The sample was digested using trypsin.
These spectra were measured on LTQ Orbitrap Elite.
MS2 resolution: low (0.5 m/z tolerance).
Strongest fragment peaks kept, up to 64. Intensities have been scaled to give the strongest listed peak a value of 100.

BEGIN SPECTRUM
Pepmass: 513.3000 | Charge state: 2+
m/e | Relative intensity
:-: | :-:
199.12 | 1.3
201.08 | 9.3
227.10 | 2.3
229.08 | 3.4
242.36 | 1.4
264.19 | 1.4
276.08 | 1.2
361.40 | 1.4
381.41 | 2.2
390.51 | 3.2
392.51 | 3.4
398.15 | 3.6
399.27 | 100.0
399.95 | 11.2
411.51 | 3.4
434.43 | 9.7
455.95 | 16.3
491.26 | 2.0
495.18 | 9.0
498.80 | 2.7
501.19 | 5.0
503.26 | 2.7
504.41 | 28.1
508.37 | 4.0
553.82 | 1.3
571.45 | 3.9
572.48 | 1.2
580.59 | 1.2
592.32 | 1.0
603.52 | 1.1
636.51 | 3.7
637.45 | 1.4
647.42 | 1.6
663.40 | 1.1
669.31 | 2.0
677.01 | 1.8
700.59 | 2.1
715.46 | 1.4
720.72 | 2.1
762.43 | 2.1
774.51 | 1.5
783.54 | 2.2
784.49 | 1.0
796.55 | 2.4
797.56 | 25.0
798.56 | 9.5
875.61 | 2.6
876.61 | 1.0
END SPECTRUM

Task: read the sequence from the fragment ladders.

From precursor m/z 513.3000 and charge 2+, the neutral mass comes to 1024.585 Da.

In the y series, reading runs from the C-terminus and begins at water plus a proton (19.018):
y? 434.43: +415.41 = a gap of unknown composition
y? 571.45: +137.02 = H
y? 700.59: +129.14 = E
y? 797.56: +96.97 = P
Remainder from the last y ion to MH+: 228.03 = a gap that could be D + L/I, or E + V, or M + P, or N + N

b series, read from the N-terminus, beginning at a proton (1.007):
b2 229.08: +228.07 = a gap that could be D + L/I, or E + V, or M + P, or N + N
b? 592.32: +363.24 = a gap of unknown composition
b? 663.40: +71.08 = A
b? 762.43: +99.03 = V
b? 875.61: +113.18 = L/I
Last b ion to MH+ minus water: 131.97 = a gap of unknown composition

Result: [gap 228.07]PEHAVL[gap 131.97], incomplete where a mass is shown. Read L as L or I.

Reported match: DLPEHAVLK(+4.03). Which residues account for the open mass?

228.07: DL, 228.111 by calculation
131.97: K(+4.03), 132.120 by calculation
Whole peptide: calculated 1024.586 Da, measured 1024.585.

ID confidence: secure
Matched peaks: a2 = 201.08, b2 = 229.08, y7++ = 399.27, y4 = 434.43, y8++ = 455.95, precursor-H2O++ = 504.41, y5 = 571.45, y5 isotope = 572.48, b5 = 592.32, b6 = 663.40, y6 = 700.59, b7 = 762.43, y7 = 797.56, y7 isotope = 798.56, b8 = 875.61, b8 isotope = 876.61